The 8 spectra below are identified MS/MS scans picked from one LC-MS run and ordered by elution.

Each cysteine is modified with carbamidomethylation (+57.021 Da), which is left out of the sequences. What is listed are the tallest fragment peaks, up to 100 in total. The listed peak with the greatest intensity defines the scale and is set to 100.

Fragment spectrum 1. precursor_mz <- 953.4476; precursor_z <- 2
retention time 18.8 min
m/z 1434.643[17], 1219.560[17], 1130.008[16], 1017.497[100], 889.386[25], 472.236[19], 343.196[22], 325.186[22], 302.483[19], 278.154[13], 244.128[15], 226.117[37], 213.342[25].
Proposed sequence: DKVESQSDPEAQTAAAMK
Assignment confidence: fairly confident
Other candidates: none close
Modifications: none
Mass error: +1.1 ppm
Bonds covered: 6 of 17
Assignments: 226.117 -> b2-H2O, 244.128 -> b2, 278.154 -> y2, 325.186 -> b3-H2O, 343.196 -> b3, 472.236 -> b4, 889.386 -> b8, 1017.497 -> y10, 1219.560 -> y12, 1434.643 -> y14

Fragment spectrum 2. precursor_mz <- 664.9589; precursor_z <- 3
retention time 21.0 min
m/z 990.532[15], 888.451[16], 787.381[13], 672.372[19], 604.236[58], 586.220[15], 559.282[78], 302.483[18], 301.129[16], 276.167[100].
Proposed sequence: HYTSDPEQM(ox)TDLPADTR
Assignment confidence: fairly confident
Other candidates: none close
Modifications: oxidation on M9
Mass error: +0.9 ppm
Bonds covered: 6 of 16
Protein: Probable dual-specificity RNA methyltransferase RlmN (rlmN, A0A4Y4BAH4)
Protein positions: 101-117
Assignments: 276.167 -> y2, 301.129 -> b2, 559.282 -> y5, 586.220 -> b5-H2O, 604.236 -> b5, 672.372 -> y6, 888.451 -> y8

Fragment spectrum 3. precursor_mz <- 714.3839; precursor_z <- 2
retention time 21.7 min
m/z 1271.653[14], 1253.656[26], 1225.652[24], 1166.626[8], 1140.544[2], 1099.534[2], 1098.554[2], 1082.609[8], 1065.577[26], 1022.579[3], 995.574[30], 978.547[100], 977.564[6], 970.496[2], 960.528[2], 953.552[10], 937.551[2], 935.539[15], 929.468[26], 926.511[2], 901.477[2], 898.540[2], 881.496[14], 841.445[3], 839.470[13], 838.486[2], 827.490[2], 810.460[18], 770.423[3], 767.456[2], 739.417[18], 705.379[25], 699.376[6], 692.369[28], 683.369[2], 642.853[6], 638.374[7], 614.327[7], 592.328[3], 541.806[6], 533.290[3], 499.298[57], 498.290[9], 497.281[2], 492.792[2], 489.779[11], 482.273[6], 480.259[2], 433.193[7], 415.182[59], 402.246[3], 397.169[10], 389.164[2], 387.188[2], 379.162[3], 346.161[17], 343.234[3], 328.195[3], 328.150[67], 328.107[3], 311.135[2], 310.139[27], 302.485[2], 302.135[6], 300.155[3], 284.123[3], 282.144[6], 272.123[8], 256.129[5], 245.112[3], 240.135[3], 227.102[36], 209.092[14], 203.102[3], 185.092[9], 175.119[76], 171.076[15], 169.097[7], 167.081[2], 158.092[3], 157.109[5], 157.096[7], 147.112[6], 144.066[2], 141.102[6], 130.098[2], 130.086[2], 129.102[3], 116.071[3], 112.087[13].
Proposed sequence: (ac)-TTTSPAATRPGGLR
Assignment confidence: confident
Other candidates: none close
Modifications: acetylation on the N-terminus
Mass error: +0.3 ppm
Bonds covered: 8 of 13
Protein: PTS system mannitol-specific EIICB component (mtlA, A0A4Y4B3I4)
Protein positions: 2-15
Assignments: 112.087 -> immonium R-NH3, 116.071 -> a1, 141.102 -> PA-CO internal, 144.066 -> b1, 157.096 -> SP-CO internal, 157.109 -> y1-H2O, 158.092 -> y1-NH3, 167.081 -> SP-H2O internal, 169.097 -> PA internal, 175.119 -> y1, 185.092 -> SP internal, 203.102 -> TT internal, 227.102 -> b2-H2O, 240.135 -> PAA internal, 245.112 -> b2, 256.129 -> SPA internal, 328.150 -> b3-H2O, 328.195 -> y3-NH3, 346.161 -> b3, 387.188 -> TTSP internal, 402.246 -> y4, 415.182 -> b4-H2O, 433.193 -> b4, 482.273 -> y5-NH3, 489.779 -> y10-NH3²⁺, 497.281 -> PAATR internal, 498.290 -> y10²⁺, 499.298 -> y5, 533.290 -> y11-NH3²⁺, 541.806 -> y11²⁺, 592.328 -> y12²⁺, 638.374 -> y6-NH3, 642.853 -> y13²⁺, 705.379 -> precursor-H2O²⁺, 739.417 -> y7-NH3, 810.460 -> y8-NH3, 827.490 -> y8, 881.496 -> y9-NH3, 901.477 -> a9, 929.468 -> b9, 977.564 -> y10-H2O, 978.547 -> y10-NH3, 995.574 -> y10, 1065.577 -> y11-NH3, 1082.609 -> y11, 1166.626 -> y12-NH3, 1225.652 -> a13, 1253.656 -> b13

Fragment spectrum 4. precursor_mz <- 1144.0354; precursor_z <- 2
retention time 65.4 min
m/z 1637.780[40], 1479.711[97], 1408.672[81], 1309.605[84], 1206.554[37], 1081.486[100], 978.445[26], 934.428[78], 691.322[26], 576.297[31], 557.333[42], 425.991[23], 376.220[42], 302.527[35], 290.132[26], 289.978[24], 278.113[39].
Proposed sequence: YNEDKSAAVEVFGWDEATQK
Assignment confidence: confident
Other candidates: none close
Modifications: none
Mass error: +5.3 ppm
Bonds covered: 10 of 19
Assignments: 278.113 -> b2, 376.220 -> y3, 576.297 -> y5, 691.322 -> y6, 934.428 -> y8, 978.445 -> b9, 1081.486 -> y9, 1206.554 -> b11, 1309.605 -> y11, 1408.672 -> y12, 1479.711 -> y13, 1637.780 -> y15

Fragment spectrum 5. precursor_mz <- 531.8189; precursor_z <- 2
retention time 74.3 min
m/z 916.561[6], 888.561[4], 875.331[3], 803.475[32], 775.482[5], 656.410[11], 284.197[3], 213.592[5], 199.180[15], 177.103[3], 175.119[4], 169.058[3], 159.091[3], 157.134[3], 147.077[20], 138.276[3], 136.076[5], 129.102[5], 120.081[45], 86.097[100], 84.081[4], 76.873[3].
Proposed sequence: LRSLSVFLAG
Assignment confidence: fairly confident
Other candidates: none close
Modifications: none
Mass error: -0.1 ppm
Bonds covered: 3 of 9
Assignments: 86.097 -> immonium L/I, 120.081 -> immonium F, 147.077 -> y2, 656.410 -> b6, 775.482 -> a7, 803.475 -> b7, 888.561 -> a8, 916.561 -> b8

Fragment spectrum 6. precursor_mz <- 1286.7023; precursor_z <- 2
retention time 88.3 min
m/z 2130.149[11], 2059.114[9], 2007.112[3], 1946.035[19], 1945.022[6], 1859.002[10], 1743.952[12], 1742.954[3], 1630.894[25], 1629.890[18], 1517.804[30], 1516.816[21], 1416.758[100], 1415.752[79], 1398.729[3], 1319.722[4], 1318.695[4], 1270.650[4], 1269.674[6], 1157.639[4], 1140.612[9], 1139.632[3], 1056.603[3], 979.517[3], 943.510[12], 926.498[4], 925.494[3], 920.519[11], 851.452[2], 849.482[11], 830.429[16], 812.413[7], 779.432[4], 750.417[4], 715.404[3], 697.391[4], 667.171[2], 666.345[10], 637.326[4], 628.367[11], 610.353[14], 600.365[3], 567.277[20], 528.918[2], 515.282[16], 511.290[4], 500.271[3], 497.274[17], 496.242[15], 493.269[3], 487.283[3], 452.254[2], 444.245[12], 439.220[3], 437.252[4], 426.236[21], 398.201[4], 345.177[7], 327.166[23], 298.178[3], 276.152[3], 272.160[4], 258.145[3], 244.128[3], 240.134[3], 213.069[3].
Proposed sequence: SGVTVALSDILTPPNKAEIVAGYEK
Assignment confidence: confident
Other candidates: none close
Modifications: none
Mass error: +4.1 ppm
Bonds covered: 18 of 24
Assignments: 244.128 -> b3, 258.145 -> y2-H2O, 272.160 -> TVA internal, 276.152 -> y2, 327.166 -> b4-H2O, 345.177 -> b4, 426.236 -> b5-H2O, 437.252 -> PPNK internal, 439.220 -> y3, 444.245 -> b5, 496.242 -> y4, 497.274 -> b6-H2O, 515.282 -> b6, 567.277 -> y5, 610.353 -> b7-H2O, 628.367 -> b7, 637.326 -> PPNKAE internal, 666.345 -> y6, 697.391 -> b8-H2O, 715.404 -> b8, 779.432 -> y7, 812.413 -> b9-H2O, 830.429 -> b9, 925.494 -> b10-H2O, 943.510 -> b10, 979.517 -> y9, 1056.603 -> b11, 1139.632 -> b12-H2O, 1140.612 -> b23-NH3²⁺, 1157.639 -> b12, 1318.695 -> y12, 1398.729 -> y13-NH3, 1415.752 -> y13, 1416.758 -> y13 isotope, 1516.816 -> y14, 1629.890 -> y15, 1630.894 -> y15 isotope, 1742.954 -> y16, 1945.022 -> y18, 2059.114 -> b21-H2O

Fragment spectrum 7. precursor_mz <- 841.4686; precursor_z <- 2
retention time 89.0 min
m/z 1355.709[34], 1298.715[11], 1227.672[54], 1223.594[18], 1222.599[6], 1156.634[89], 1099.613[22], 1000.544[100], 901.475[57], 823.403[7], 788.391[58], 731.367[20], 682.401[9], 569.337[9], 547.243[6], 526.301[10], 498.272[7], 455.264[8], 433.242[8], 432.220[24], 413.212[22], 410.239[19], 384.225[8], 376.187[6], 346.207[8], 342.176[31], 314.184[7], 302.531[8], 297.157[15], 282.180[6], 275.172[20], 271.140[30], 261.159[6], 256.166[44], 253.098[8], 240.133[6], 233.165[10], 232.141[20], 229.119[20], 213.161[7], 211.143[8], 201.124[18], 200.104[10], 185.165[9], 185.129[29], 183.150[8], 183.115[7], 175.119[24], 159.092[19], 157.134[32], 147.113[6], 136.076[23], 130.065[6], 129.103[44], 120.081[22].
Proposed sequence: AIAAGAAGVVIGALDAEGR
Assignment confidence: confident
Other candidates: none close
Modifications: none
Mass error: +4.0 ppm
Bonds covered: 14 of 18
Protein: PF03932 family protein CutC (cutC, A0AAJ5VAC6)
Protein positions: 88-106
Assignments: 157.134 -> a2, 175.119 -> y1, 185.129 -> b2, 185.165 -> VI-CO internal, 200.104 -> AAG internal, 201.124 -> LD-CO internal, 213.161 -> VI internal, 229.119 -> LD internal, 232.141 -> y2, 256.166 -> b3, 271.140 -> AAGA internal, 384.225 -> b5, 432.220 -> y4, 455.264 -> b6, 526.301 -> b7, 547.243 -> y5, 731.367 -> y7, 788.391 -> y8, 901.475 -> y9, 1000.544 -> y10, 1099.613 -> y11, 1156.634 -> y12, 1227.672 -> y13, 1298.715 -> y14

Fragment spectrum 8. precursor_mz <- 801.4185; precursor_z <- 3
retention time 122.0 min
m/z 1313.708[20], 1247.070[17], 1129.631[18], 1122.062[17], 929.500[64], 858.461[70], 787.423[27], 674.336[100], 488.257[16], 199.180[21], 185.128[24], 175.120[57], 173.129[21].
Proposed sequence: IIDEVGVFTDPSSLAALWNAQR
Assignment confidence: fairly confident
Other candidates: none close
Modifications: none
Mass error: +2.5 ppm
Bonds covered: 8 of 21
Assignments: 175.120 -> y1, 185.128 -> LA internal, 199.180 -> a2, 488.257 -> y4, 674.336 -> y5, 787.423 -> y6, 858.461 -> y7, 929.500 -> y8, 1129.631 -> y10, 1313.708 -> y12

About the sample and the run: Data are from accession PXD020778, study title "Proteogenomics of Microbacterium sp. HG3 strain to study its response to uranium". Taxonomy: Microbacterium sp. Sample details: strain: HG3. Proteolytic enzyme: trypsin. Mass spectrometer: Q Exactive HF.